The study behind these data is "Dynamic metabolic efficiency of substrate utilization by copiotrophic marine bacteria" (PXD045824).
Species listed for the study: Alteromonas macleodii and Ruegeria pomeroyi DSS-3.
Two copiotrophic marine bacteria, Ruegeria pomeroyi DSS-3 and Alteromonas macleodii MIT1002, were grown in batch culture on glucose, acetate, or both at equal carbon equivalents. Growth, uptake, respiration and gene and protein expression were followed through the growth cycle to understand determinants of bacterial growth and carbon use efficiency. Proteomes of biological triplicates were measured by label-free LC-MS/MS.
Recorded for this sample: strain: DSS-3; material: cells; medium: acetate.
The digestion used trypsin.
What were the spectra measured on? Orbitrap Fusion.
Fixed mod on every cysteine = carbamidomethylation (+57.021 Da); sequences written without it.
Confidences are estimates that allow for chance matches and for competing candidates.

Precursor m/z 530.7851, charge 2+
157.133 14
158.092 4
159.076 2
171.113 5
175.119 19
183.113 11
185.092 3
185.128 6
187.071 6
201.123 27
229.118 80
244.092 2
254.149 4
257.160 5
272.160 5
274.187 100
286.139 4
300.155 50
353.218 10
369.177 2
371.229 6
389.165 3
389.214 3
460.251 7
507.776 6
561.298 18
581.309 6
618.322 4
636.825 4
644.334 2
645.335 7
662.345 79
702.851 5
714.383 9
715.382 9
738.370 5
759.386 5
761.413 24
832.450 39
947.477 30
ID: IDAVTTADVR
Estimated confidence: 0.99
Could also be: none in contention
Modified residues: none | Elemental formula: C44H77N13O17 | Precursor error: -0.4 ppm | Matched intensity: 81% | Bonds covered: 9 of 9 | Precursor neutral mass: 1059.556 Da
Explained peaks:
158.092 y1-NH3
159.076 internal-DA-CO
171.113 internal-AV
175.119 y1
187.071 internal-DA
201.123 a2
229.118 b2
257.160 y2-NH3
272.160 a3
274.187 y2
286.139 internal-DAV
300.155 b3
389.165 internal-TTAD
389.214 y3
460.251 y4
561.298 y5
644.334 y6-H2O
662.345 y6
761.413 y7
832.450 y8
947.477 y9